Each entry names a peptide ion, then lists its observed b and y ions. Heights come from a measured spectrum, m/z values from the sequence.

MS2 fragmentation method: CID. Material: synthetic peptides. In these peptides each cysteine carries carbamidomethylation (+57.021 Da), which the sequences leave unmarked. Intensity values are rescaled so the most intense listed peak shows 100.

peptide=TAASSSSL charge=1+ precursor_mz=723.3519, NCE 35
219.134,4 = y2
244.129,9 = b3
306.166,9 = y3
331.161,21 = b4
393.198,17 = y4
418.193,36 = b5
480.230,70 = y5
505.225,51 = b6
551.267,100 = y6
592.257,79 = b7
622.304,2 = y7

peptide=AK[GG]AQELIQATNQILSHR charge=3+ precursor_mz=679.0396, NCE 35
312.178,2 = y2
314.182,7 = b2
385.219,5 = b3
399.210,7 = y3
484.767,4 = y8^2
512.294,8 = y4
513.278,2 = b4
520.286,4 = y9^2
534.296,2 = b9^2
584.315,5 = y10^2
625.378,5 = y5
640.857,28 = y11^2
642.321,3 = b5
697.399,5 = y12^2
705.870,3 = b12^2
753.437,6 = y6
755.405,5 = b6
762.412,9 = b13^2
818.954,1 = b14^2
825.950,9 = y14^2
861.468,100 = y15^2
862.471,17 = b15^2
867.480,4 = y7
868.489,5 = b7
968.527,4 = y8
996.547,2 = b8
1039.564,4 = y9
1067.584,1 = b9
1167.623,2 = y10
1168.632,2 = b10

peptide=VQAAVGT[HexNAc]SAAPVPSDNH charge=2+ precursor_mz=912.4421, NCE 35
299.171,2 = b3
370.208,3 = b4
385.147,2 = y3
469.277,8 = b5
472.179,2 = y4
526.298,3 = b6
569.231,100 = y5
668.300,2 = y6
765.353,75 = y7
836.390,39 = y8
994.459,12 = y10
1059.532,1 = b10
1255.653,6 = b12
1352.706,1 = b13
1355.607,7 = y12
1454.676,2 = y13

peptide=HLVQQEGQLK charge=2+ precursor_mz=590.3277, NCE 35
251.150,49 = b2
260.197,3 = y2
350.219,7 = b3
351.693,2 = y6^2
368.193,1 = b6^2
445.277,15 = y4
460.733,7 = b8^2
478.277,6 = b4
517.275,2 = b9^2
521.798,3 = y9^2
574.320,8 = y5
606.336,4 = b5
702.378,9 = y6
735.378,9 = b6
792.400,1 = b7
830.437,27 = y7
920.458,11 = b8
929.505,100 = y8
1033.542,16 = b9
1042.589,20 = y9

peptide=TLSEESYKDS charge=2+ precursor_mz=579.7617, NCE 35
215.139,17 = b2
221.077,10 = y2
302.171,3 = b3
349.172,10 = y3
431.214,3 = b4
469.727,2 = b8^2
472.696,7 = y8^2
512.235,11 = y4
527.240,48 = b9^2
529.238,3 = y9^2
560.256,6 = b5
599.267,15 = y5
647.288,4 = b6
728.310,15 = y6
810.352,9 = b7
857.352,9 = y7
938.447,20 = b8
944.384,100 = y8
1053.474,7 = b9

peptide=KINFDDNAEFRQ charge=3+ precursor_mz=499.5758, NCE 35
147.076,3 = y1
225.627,5 = y3^2
242.186,2 = b2
290.148,8 = y4^2
303.178,13 = y2
325.666,9 = y5^2
356.229,4 = b3
367.179,2 = b6^2
382.688,4 = y6^2
424.201,13 = b7^2
440.201,3 = y7^2
450.246,100 = y3
459.719,80 = b8^2
503.298,2 = b4
524.241,27 = b9^2
571.249,5 = y9^2
579.289,69 = y4
597.775,3 = b10^2
618.325,5 = b5
628.271,2 = y10^2
650.326,9 = y5
675.826,49 = b11^2
684.813,2 = y11^2
733.352,6 = b6
764.369,2 = y6
847.394,16 = b7
918.432,12 = b8
1047.474,1 = b9